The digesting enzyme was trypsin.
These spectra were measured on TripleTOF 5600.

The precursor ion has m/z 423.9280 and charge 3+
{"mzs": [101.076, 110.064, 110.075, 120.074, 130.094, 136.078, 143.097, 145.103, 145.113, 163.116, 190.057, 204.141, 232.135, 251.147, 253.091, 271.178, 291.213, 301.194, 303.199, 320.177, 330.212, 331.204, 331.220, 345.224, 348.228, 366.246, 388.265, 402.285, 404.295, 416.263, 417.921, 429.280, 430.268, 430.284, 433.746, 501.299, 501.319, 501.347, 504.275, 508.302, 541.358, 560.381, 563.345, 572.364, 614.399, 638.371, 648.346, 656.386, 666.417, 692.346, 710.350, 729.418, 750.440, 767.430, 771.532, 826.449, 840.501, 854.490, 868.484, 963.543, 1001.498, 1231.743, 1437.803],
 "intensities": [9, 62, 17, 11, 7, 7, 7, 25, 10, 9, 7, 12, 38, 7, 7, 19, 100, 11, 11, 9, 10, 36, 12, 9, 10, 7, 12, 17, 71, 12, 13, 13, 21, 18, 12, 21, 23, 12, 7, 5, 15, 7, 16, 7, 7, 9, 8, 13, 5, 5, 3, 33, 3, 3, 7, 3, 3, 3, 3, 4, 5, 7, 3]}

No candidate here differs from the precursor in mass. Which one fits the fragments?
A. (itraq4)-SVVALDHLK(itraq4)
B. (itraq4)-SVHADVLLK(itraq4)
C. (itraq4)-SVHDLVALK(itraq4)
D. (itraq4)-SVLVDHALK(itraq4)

Selected: A, (itraq4)-SVVALDHLK(itraq4). Match counts for b and y ions: 12 for A, 5 for B, 4 for C and 4 for D.

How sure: 99%
Assigned peaks: [(291.213, "y1+"), (404.295, "y2+"), (541.358, "y3+"), (271.178, "y3++"), (656.386, "y4+"), (840.501, "y6+"), (331.204, "b2+"), (430.284, "b3+"), (501.319, "b4+"), (614.399, "b5+"), (729.418, "b6+"), (433.746, "b7++"), (638.371, "y4-H2O+"), (320.177, "y4-NH3++"), (402.285, "a3+"), (417.921, "prec-H2O+++"), (251.147, "int HL"), (253.091, "int DH")]